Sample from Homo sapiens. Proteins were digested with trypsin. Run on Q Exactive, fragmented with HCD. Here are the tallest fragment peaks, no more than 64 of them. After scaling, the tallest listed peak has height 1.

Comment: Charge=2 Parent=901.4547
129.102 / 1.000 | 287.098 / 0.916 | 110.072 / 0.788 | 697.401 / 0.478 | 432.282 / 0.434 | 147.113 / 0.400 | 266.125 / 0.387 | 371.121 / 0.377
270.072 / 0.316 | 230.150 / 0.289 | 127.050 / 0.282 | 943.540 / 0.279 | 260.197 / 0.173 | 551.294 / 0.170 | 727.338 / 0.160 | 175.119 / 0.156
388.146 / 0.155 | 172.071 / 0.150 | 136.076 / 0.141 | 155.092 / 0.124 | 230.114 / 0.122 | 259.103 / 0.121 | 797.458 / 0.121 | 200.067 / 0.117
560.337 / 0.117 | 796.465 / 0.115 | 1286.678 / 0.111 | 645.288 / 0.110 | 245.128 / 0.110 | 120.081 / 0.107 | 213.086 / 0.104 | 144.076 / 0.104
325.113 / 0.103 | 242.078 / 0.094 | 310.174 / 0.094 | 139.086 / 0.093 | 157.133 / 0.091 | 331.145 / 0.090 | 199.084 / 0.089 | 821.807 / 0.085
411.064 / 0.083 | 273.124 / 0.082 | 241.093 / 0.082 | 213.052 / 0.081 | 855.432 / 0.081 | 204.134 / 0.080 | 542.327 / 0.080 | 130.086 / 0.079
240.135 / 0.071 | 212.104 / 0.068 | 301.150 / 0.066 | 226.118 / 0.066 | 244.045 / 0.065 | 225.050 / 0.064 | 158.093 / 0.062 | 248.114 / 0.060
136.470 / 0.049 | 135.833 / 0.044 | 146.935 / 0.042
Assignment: (cam)-NDTKEDVFVHQTAIK - 0.85 / anything else - 0.15
Modified residues: carbamidomethylation on the N-terminus
Elemental formula: C78H124N22O27
Calculated monoisotopic mass: 1800.9006 Da
Precursor mass error: -3.2 ppm
Intensity explained: 71%
Measured neutral mass: 1800.895 Da
Stretches of unproven order: D6-V7, T12-A13
Annotated peaks:
  110.072 imm(H)
  120.081 imm(F)
  129.102 y1-H2O+
  130.086 y1-NH3+
  144.076 a1+
  147.113 y1+
  172.071 b1+
  212.104 internal-QT-H2O
  230.114 internal-QT
  230.150 internal-TK
  259.103 a2+
  260.197 y2+
  266.125 internal-HQ
  270.072 b2-NH3+
  287.098 b2+
  301.150 internal-QTA
  371.121 b3-NH3+
  388.146 b3+
  432.282 y4+
  542.327 y5-H2O+
  560.337 y5+
  645.288 b5+
  697.401 y6+
  727.338 b12-H2O++
  796.465 y7+
  943.540 y8+
  1286.678 y11+